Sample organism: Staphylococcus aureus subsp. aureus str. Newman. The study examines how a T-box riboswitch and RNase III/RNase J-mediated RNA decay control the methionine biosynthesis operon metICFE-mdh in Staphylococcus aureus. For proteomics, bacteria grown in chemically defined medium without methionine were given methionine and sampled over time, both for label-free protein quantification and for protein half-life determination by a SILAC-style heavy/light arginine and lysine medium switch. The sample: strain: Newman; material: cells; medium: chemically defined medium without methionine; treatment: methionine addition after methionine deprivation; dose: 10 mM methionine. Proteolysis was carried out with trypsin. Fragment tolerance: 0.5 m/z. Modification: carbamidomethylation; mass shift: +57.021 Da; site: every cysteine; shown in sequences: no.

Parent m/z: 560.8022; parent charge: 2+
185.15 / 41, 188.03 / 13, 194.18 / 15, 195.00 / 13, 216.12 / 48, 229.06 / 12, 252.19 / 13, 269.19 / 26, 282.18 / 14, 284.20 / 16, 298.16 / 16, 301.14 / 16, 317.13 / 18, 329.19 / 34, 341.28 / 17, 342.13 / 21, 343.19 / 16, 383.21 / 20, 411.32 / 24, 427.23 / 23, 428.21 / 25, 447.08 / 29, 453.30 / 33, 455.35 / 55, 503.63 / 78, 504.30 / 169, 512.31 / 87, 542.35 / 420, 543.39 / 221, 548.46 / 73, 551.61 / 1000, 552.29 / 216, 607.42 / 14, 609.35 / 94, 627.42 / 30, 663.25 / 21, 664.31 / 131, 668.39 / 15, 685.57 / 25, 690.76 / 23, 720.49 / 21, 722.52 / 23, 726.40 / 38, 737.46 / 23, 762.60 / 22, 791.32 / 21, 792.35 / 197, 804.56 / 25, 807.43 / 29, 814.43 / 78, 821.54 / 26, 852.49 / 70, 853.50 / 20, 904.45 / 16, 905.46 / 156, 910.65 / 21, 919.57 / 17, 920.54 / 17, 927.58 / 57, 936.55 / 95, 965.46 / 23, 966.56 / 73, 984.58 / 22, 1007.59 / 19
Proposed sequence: NNR(+10)VDIVDR(+10)
Confidence: 0.99
Elemental formula: C32[13C]12H77N9[15N]8O16; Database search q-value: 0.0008; From protein: Ferrichrome ABC transporter lipoprotein (NWMN_2078, A0A0H3K9U6); Order not fixed by the main ion series: N1-R3
Interpreted peaks:
551.61	p-H2O++
936.55	b8
609.35	b5
512.31	y4
185.15	y1
726.40	y6
627.42	y5
821.54	b7
804.56	b7-NH3
722.52	b6